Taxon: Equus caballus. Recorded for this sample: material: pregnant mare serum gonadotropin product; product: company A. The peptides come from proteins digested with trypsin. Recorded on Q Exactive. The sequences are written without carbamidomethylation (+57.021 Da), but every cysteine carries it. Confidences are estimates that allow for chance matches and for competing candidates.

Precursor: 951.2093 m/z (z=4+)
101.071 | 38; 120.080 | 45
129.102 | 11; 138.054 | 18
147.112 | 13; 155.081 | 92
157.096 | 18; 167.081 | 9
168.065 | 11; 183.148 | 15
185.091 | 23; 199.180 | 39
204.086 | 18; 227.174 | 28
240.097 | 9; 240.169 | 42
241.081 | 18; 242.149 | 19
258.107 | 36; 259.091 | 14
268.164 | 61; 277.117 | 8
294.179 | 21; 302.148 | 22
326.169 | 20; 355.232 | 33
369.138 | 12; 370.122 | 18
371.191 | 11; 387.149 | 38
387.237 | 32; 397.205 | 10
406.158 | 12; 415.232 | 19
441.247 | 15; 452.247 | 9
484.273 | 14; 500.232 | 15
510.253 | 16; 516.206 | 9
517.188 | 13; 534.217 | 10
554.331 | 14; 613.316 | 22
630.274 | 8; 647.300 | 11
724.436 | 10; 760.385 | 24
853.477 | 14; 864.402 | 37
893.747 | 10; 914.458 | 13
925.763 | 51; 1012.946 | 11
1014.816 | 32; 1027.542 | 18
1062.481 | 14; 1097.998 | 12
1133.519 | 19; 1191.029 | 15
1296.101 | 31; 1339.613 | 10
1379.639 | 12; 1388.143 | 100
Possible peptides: {"LLQEEFPGIPSPLDAAVECHRGECQDEGILFFK": "confident"}
Molecular formula: C169H257N43O53S2; Protein's organism: Equus caballus; Stretches of unproven order: P7-G8, P12-L13, E18-D26, G28-I29
Fragment assignments: 147.112 = y1, 294.179 = y2, 441.247 = y3, 554.331 = y4, 724.436 = y6, 853.477 = y7, 1012.946 = y16^2+, 1062.481 = y17^2+, 1097.998 = y18^2+, 1133.519 = y19^2+, 1191.029 = y20^2+, 1296.101 = y22^2+, 864.402 = y22^3+, 1339.613 = y23^2+, 1388.143 = y24^2+, 925.763 = y24^3+, 1014.816 = y27^3+, 227.174 = b2, 355.232 = b3, 484.273 = b4, 613.316 = b5, 760.385 = b6, 914.458 = b8, 1027.542 = b9, 129.102 = y1-H2O, 1379.639 = y24-NH3^2+, 199.180 = a2, 155.081 = int PG, 157.096 = int PS-CO, 167.081 = int PS-H2O, 185.091 = int PS, 240.097 = int QE-H2O, 241.081 = int EE-H2O, 242.149 = int LQ, 258.107 = int QE, 259.091 = int EE, 268.164 = int PGI, 277.117 = int EF, 302.148 = int FPG, 326.169 = int PLD, 369.138 = int QEE-H2O, 371.191 = int LQE, 387.149 = int QEE, 397.205 = int PLDA, 406.158 = int EEF, 415.232 = int FPGI, 452.247 = int PGIPS, 500.232 = int LQEE, 510.253 = int PSPLD, 534.217 = int QEEF, 101.071 = immonium Q, 120.080 = immonium F